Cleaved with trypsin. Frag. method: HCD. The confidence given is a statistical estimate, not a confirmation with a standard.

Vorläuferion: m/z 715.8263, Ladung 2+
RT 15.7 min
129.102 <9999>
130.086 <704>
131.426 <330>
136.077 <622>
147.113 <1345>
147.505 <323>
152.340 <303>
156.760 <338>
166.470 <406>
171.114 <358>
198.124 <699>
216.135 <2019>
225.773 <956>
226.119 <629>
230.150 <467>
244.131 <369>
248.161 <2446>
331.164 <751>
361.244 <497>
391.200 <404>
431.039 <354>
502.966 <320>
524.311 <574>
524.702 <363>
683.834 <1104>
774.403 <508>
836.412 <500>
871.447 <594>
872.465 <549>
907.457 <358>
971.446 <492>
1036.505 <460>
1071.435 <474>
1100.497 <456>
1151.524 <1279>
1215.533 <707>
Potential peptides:
- SKDEAM[+15.9949]NDYITK, 99%
Modified residues: oxidation on M6
Formula: C59H95N15O24S
Error: -1.0 ppm
Bond coverage: 7 of 11
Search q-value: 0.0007
Labelled peaks: y1-H2O (129.10), y1-NH3 (130.09), imm Y (136.08), y1 (147.11), b2-H2O (198.12), b2 (216.14), y2-H2O (230.15), y2 (248.16), b3 (331.16), y3 (361.24), y4 (524.31), p-CH4SO++ (683.83), y8-CH4SO (907.46), y8 (971.45), y9-CH4SO (1036.51), y9 (1100.50), y10-CH4SO (1151.52), y10 (1215.53)